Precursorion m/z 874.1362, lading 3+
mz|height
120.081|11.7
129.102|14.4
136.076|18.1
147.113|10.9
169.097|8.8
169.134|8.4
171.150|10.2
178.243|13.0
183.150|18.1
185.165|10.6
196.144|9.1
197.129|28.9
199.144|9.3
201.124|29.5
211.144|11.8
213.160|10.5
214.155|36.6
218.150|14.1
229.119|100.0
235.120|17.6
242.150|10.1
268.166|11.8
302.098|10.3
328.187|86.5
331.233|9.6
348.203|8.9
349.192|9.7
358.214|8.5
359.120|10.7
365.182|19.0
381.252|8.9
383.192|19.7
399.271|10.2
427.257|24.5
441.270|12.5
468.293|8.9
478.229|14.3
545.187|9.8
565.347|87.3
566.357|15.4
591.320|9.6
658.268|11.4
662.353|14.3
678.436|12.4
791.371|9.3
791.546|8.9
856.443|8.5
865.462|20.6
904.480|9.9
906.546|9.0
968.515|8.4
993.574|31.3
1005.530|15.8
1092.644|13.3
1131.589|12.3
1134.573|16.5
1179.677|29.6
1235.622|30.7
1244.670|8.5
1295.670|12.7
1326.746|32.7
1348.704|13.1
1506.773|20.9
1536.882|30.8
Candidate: VEVVIGEDAGDPIFSVSDLLPHLAK
How sure: 0.99
Next best: none found
Modified residues: none | Elemental formula: C119H190N28O38 | Monoisotopic mass: 2619.3796 Da | Explained intensity: 61% | Bond coverage: 15 of 24 | Observed mass: 2619.387 Da | Residues the ladder does not order: V1-E2, I5-D11, P12-I13, D18-L19
Fragment annotation:
imm F: 120.08
y1-H2O: 129.10
y1: 147.11
int(VV-CO): 171.15
int(PI-CO): 183.15
int(VI-CO): 185.17
int(VV): 199.14
a2: 201.12
int(PI): 211.14
int(VI): 213.16
y2: 218.15
b2: 229.12
int(PH): 235.12
int(GED): 302.10
b3: 328.19
y3: 331.23
int(LPH): 348.20
int(PIF): 358.21
int(DAGD): 359.12
int(GDPI): 383.19
b4: 427.26
int(EVVI): 441.27
y4: 468.29
y5: 565.35
y6: 678.44
y8: 906.55
y9: 993.57
y10: 1092.64
y11: 1179.68
y12: 1326.75
y14: 1536.88

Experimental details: Material from Moorella thermoacetica ATCC 39073 was analysed. Recorded for this sample: strain: ATCC 39073. The sample was digested using trypsin. The instrument was Orbitrap Fusion Lumos, and the fragmentation method was HCD.